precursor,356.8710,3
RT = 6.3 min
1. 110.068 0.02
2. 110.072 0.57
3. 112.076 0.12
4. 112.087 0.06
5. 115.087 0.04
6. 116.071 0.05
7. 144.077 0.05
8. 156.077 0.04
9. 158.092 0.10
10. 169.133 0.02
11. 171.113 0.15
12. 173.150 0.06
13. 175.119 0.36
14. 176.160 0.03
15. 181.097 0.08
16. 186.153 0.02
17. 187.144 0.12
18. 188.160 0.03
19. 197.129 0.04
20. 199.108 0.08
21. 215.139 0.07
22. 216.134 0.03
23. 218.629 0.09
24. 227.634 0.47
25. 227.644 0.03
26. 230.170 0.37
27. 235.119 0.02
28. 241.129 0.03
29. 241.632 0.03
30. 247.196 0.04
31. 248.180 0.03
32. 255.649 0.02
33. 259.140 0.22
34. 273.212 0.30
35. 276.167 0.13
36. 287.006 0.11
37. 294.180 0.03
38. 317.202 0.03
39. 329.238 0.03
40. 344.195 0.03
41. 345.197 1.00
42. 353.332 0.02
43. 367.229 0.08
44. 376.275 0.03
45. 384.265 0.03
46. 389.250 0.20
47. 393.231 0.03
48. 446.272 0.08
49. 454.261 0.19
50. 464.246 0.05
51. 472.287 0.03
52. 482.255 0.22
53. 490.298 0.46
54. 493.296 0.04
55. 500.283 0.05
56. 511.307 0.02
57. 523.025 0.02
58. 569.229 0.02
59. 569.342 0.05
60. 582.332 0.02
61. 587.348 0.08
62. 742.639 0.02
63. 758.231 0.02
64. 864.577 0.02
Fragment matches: 110.07 is H immonium, 112.09 is R-NH3 immonium, 158.09 is y1-NH3, 171.11 is int(PT-CO), 175.12 is y1, 181.10 is int(PT-H2O), 187.14 is int(TI-CO), 197.13 is int(TI-H2O), 199.11 is int(PT), 215.14 is int(TI), 230.17 is tag ion, 235.12 is int(HP), 241.63 is b2^2, 259.14 is y2-NH3, 276.17 is y2, 294.18 is y5^2, 317.20 is a1, 345.20 is b1, 389.25 is y3, 454.26 is a2, 464.25 is b2-H2O, 472.29 is y4-H2O, 482.26 is b2, 490.30 is y4, 569.34 is y5-H2O, 587.35 is y5
Likeliest peptide: (tmt)-DHPTITR
Estimated probability: 99%
Calculated monoisotopic mass: 1067.5926 Da | Mass error: -1.4 ppm | Intensity explained: 68% | Backbone bonds with an ion: 6 of 6 | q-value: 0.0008 | Source protein: N-carbamoylputrescine amidase (KIW84_014776, A0A9D5BNQ5) | Organism: Pisum sativum | Order not shown by the fragments: none

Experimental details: The origin of the sample is Lathyrus oleraceus subsp. oleraceus. Recorded for this sample: material: seed protein isolate. The enzyme used for digestion was trypsin. Tandem mass spectra were obtained on Q Exactive by means of HCD fragmentation.